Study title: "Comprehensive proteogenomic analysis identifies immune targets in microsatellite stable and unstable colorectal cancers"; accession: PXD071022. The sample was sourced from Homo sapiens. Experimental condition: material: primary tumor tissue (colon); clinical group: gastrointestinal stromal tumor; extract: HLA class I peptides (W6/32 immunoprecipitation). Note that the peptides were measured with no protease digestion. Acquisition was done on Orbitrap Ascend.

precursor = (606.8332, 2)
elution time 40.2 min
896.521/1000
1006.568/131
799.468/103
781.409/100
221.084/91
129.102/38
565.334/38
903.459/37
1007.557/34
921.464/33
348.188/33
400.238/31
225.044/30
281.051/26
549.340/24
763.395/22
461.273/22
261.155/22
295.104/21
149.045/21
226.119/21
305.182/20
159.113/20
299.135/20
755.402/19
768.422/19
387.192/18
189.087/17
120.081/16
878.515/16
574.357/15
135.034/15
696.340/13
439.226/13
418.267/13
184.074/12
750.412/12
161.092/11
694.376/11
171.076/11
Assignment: TSQPPQLINSK - confident
Mods: none
Mass error: +0.7 ppm
Explained intensity: 70%
Backbone bonds with an ion: 6 of 10
Protein's organism: Homo sapiens
Precursor neutral mass: 1211.652 Da
What each peak is:
y1-H2O: 129.102
a2: 161.092
b2-H2O: 171.076
b2: 189.087
QP internal: 226.119
b3-H2O: 299.135
y3: 348.188
y7++: 400.238
y4: 461.273
PPQLI internal: 549.340
y5: 574.357
y7: 799.468
y8-H2O: 878.515
y8: 896.521
y9-H2O: 1006.568
y9-NH3: 1007.557